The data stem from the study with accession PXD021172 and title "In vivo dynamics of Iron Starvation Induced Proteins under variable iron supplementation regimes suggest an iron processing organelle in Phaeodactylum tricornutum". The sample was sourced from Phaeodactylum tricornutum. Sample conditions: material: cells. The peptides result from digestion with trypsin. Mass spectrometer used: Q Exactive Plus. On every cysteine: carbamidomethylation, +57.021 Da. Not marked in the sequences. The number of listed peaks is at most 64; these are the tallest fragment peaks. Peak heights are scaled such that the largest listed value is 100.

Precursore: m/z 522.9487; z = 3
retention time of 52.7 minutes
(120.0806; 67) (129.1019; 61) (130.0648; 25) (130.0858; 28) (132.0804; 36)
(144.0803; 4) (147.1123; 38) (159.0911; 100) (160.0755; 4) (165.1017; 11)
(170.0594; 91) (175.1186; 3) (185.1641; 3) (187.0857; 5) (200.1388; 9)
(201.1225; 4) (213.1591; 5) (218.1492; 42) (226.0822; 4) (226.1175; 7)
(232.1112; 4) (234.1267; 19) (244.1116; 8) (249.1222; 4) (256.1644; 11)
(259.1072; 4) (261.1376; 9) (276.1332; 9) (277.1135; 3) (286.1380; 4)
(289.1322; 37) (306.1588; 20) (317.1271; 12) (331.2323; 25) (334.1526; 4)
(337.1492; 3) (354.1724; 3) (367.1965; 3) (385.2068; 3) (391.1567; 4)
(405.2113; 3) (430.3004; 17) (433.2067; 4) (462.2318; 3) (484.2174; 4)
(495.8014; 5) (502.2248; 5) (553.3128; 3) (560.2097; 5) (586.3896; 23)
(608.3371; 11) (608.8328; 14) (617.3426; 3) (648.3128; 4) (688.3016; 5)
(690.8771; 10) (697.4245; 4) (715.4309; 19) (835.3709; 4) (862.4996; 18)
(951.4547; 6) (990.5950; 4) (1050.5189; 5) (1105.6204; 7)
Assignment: WFQDKFEGVVLAK (99%)
PTMs: none
Calculated monoisotopic mass: 1565.8242 Da
Error: +0.0 ppm
Intensity explained: 65%
Bond coverage: 11 of 12
Protein: 50S ribosomal protein L5, chloroplastic (PTTT1_LOCUS32533, A0A8J9SAR4)
Protein positions: 162-174
Organism: Phaeodactylum tricornutum
Order not fixed by the main ion series: G8-V9
Peak labels:
(120.0806; 67)(F immonium) (129.1019; 61)(y1-H2O+) (130.0648; 25)(unknown) (130.0858; 28)(y1-NH3+) (132.0804; 36)(unknown)
(144.0803; 4)(unknown) (147.1123; 38)(y1+) (159.0911; 100)(W immonium) (160.0755; 4)(unknown) (165.1017; 11)(unknown)
(170.0594; 91)(unknown) (175.1186; 3)(unknown) (185.1641; 3)(internal VL-CO) (187.0857; 5)(unknown) (200.1388; 9)(y2-H2O+)
(201.1225; 4)(y2-NH3+) (213.1591; 5)(internal VL) (218.1492; 42)(y2+) (226.0822; 4)(unknown) (226.1175; 7)(unknown)
(232.1112; 4)(unknown) (234.1267; 19)(unknown) (244.1116; 8)(unknown) (249.1222; 4)(unknown) (256.1644; 11)(internal GVV)
(259.1072; 4)(unknown) (261.1376; 9)(unknown) (276.1332; 9)(internal FQ) (277.1135; 3)(unknown) (286.1380; 4)(internal EGV)
(289.1322; 37)(unknown) (306.1588; 20)(a2+) (317.1271; 12)(unknown) (331.2323; 25)(y3+) (334.1526; 4)(b2+)
(337.1492; 3)(unknown) (354.1724; 3)(unknown) (367.1965; 3)(unknown) (385.2068; 3)(internal EGVV) (391.1567; 4)(internal FQD)
(405.2113; 3)(internal KFE) (430.3004; 17)(y4+) (433.2067; 4)(internal FEGV) (462.2318; 3)(internal KFEG) (484.2174; 4)(unknown)
(495.8014; 5)(y9++) (502.2248; 5)(unknown) (553.3128; 3)(y10++) (560.2097; 5)(b4-NH3+) (586.3896; 23)(y6+)
(608.3371; 11)(y11-H2O++) (608.8328; 14)(y11-NH3++) (617.3426; 3)(y11++) (648.3128; 4)(unknown) (688.3016; 5)(b5-NH3+)
(690.8771; 10)(y12++) (697.4245; 4)(y7-H2O+) (715.4309; 19)(y7+) (835.3709; 4)(b6-NH3+) (862.4996; 18)(y8+)
(951.4547; 6)(unknown) (990.5950; 4)(y9+) (1050.5189; 5)(unknown) (1105.6204; 7)(y10+)